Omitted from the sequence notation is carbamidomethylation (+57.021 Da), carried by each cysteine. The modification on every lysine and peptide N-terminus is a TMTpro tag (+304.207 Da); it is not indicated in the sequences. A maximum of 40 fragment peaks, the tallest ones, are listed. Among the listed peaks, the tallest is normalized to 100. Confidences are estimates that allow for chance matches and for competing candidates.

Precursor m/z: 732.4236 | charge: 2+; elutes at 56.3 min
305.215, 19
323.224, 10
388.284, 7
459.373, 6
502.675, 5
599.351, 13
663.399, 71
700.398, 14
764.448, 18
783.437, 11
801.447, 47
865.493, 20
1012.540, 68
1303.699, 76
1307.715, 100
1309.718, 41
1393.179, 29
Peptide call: FFTTPDK
Match confidence: fairly confident
Modified residues: only the fixed ones; Molecular formula: C57[13C]14H108N10[15N]4O18; Mass error: +0.6 ppm; Backbone bonds with an ion: 3 of 6; Stretches of unproven order: F1-F2, P5-K7
Labelled peaks:
  305.215 cleaved tag
  599.351 b2
  663.399 y3
  700.398 b3
  764.448 y4
  783.437 b4-H2O
  801.447 b4
  865.493 y5

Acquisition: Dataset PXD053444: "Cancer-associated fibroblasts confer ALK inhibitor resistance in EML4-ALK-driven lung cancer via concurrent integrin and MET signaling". The sample under study is from Homo sapiens. Sample details: run type: fraction series; extract: whole proteome (no phospho-enrichment); tmt channels: vehicle (DMSO) or ALK inhibitor (AL1), monoculture or coculture with fibroblasts, 4 replicates each; fraction: 24. The digesting enzyme was trypsin. MS instrument: Q Exactive.